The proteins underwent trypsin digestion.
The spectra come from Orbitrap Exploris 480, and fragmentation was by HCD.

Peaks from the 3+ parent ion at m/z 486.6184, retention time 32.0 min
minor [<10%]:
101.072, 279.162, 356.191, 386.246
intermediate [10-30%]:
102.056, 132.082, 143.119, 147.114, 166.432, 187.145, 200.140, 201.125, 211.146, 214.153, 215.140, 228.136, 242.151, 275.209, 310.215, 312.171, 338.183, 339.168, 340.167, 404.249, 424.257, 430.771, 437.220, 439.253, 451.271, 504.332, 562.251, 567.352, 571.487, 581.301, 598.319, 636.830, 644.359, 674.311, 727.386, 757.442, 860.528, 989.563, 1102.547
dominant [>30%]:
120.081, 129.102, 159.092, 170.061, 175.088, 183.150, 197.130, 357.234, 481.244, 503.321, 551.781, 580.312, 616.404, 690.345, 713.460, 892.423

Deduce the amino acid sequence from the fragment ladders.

Precursor (3+) at m/z 486.6184: neutral mass 1456.833 Da.

y series, reading in from the C-terminus, initial value water plus a proton (19.018):
y1 147.114: +128.096 = K
y2 275.209: +128.095 = K
y3 404.249: +129.040 = E
y4 503.321: +99.072 = V
y5 616.404: +113.083 = L/I
y6 713.460: +97.056 = P
y7 860.528: +147.068 = F
y8 989.563: +129.035 = E
End of the y ladder to MH+: 468.28 = a gap that this step does not resolve

b series, read from the N-terminus, starting from a proton (1.007):
b2 242.151: +241.144 = maybe L/I + Q; order not shown
b3 356.191: +114.040 = N
b5 598.319: +242.128 = maybe E + L/I, or K + N; order not shown

Joining the ladders at b 356.191 and y 989.563: 113.09 = L/I

These steps get as far as [241.144]NLEFPLVEKK, leaving the gaps open. Mass does not tell L from I, so L stands for either.

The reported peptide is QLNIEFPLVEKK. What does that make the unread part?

241.144 = QL (calculated 241.143)
Total: 1456.829 Da calculated, 1456.833 Da from the precursor.

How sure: 0.99
Ion assignments:
101.072  a1
102.056  immonium E
120.081  immonium F
129.102  y1-18
147.114  y1
183.150  int. PL-28
200.140  int. LN-28
211.146  int. PL
214.153  a2
228.136  int. LN
242.151  b2
275.209  y2
310.215  int. PLV
338.183  b3-18
339.168  b3-17
356.191  b3
357.234  y6(2+)
386.246  y3-18
404.249  y3
430.771  y7(2+)
439.253  int. PLVE
451.271  b4-18
503.321  y4
567.352  int. PLVEK
580.312  b5-18
581.301  b5-17
598.319  b5
616.404  y5
713.460  y6
727.386  b6-18
860.528  y7
989.563  y8